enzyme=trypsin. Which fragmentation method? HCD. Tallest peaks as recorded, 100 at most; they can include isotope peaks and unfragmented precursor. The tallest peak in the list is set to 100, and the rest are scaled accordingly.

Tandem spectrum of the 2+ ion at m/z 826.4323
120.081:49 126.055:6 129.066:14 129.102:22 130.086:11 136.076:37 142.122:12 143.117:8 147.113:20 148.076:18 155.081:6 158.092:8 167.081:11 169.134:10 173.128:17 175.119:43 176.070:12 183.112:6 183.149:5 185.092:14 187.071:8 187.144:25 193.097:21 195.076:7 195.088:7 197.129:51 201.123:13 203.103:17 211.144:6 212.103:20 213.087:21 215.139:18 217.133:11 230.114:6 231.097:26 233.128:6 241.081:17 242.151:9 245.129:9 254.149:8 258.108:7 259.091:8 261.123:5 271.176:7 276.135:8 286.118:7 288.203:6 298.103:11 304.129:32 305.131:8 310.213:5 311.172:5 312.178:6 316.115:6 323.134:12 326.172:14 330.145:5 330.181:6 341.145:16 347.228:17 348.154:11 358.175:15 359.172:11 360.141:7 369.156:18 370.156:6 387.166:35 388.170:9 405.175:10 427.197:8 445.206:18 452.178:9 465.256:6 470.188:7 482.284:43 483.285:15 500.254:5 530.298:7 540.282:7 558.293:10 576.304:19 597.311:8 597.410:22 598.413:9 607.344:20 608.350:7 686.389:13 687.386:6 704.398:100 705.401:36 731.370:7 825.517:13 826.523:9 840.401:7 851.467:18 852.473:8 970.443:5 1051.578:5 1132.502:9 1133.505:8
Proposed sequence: ITEEGATVFPPYSLK, probability 99%
Mods: none
Elemental formula: C77H118N16O24
Calculated mass: 1650.8505 Da
Precursor mass error: -0.3 ppm
Intensity explained: 42%
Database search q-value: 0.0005
Stretches of unproven order: I1-T2, E3-A6, T7-V8, P11-Y12, S13-L14
Interpreted peaks: 120.08 immonium F; 129.10 y1-H2O; 130.09 y1-NH3; 136.08 immonium Y; 147.11 y1; 187.14 a2; 197.13 b2-H2O; 212.10 internal GAT-H2O; 215.14 b2; 230.11 internal GAT; 258.11 internal EGA; 298.10 internal EEG-H2O; 316.12 internal EEG; 326.17 b3-H2O; 330.15 internal PYS-H2O; 347.23 y3; 348.15 internal PYS; 358.18 internal PPY; 360.14 internal TEE; 445.21 internal PPYS; 558.29 internal PPYSL; 607.34 y5; 608.35 y5+i; 686.39 y6-H2O; 687.39 y6-H2O+i; 704.40 y6; 705.40 y6+i; 851.47 y7; 852.47 y7+i; 1051.58 y9